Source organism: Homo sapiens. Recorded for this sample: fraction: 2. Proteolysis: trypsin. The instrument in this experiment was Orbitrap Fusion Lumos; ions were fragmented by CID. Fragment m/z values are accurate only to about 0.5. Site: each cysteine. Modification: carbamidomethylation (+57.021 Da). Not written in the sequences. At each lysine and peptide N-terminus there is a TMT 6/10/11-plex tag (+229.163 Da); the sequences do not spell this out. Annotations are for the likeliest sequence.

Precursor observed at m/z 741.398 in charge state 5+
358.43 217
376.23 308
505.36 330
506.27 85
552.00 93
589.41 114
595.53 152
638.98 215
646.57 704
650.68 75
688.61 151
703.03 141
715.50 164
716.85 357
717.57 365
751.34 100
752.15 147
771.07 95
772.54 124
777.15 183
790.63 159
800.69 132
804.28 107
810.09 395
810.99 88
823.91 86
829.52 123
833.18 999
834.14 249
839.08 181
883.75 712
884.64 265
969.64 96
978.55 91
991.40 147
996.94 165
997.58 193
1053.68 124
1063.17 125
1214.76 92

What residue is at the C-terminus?
That is lysine (K).

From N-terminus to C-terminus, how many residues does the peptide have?
Number of residues: 28.

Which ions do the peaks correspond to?
358.43 y4++ or y1-H2O, 376.23 y1, 505.36 y2, 506.27 y2 M+1, 552.00 y8++, 595.53 y9++, 638.98 y10++, 646.57 b7++, 688.61 y11++, 715.50 y4, 716.85 y12++, 772.54 y5, 790.63 y13++, 829.52 y6, 833.18 b10++, 883.75 b11++, 969.64 y17++, 991.40 y24+++, 1053.68 b15-H2O++

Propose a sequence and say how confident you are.
NFQLDSKPLYTPSSSFGVSSCLGGPLEK
Posterior probability: 0.99
Alternative assignments: nothing close

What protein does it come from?
Laminin subunit alpha-3 (LAMA3, Q16787), residues 3130 to 3157.

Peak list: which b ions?
b7, b10 and b11.

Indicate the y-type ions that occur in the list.
y1, y2, y4, y5, y6, y8, y9, y10, y11, y12, y13, y17 and y24.

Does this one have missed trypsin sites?
None.